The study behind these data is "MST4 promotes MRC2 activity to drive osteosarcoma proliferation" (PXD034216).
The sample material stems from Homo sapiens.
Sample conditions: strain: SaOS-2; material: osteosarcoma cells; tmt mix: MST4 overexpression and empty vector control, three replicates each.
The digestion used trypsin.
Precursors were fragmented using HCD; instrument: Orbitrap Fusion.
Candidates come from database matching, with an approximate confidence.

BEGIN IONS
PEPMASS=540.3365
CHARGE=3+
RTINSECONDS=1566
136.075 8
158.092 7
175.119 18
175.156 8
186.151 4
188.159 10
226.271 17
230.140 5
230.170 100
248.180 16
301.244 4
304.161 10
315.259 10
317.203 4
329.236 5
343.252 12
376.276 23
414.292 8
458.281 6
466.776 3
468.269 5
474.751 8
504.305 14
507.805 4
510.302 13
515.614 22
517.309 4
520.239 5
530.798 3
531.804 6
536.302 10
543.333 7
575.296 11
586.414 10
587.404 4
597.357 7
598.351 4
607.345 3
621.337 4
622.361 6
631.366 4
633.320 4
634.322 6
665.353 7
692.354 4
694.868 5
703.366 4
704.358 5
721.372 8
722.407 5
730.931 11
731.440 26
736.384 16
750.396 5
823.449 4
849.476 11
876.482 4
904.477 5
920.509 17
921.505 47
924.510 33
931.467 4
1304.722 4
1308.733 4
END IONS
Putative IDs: {"[TMT6plex]-SEEK[TMT6plex]TPIK[TMT6plex]": "highly likely, 90%"}
Modified residues: a TMT 6/10/11-plex tag on the N-terminus, a TMT 6/10/11-plex tag on K4 and a TMT 6/10/11-plex tag on K8; Calculated monoisotopic mass: 1617.9910 Da; Matched intensity: 24%; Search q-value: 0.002; Protein: Double-stranded RNA-binding protein Staufen homolog 1 (STAU1, O95793); Position in protein: 368-375; Taxon: Homo sapiens
Fragment assignments: 230.170 cleaved tag, 317.203 b1, 376.276 y1, 466.776 b4^2, 517.309 b5^2, 575.296 b3, 586.414 y3, 622.361 b7^2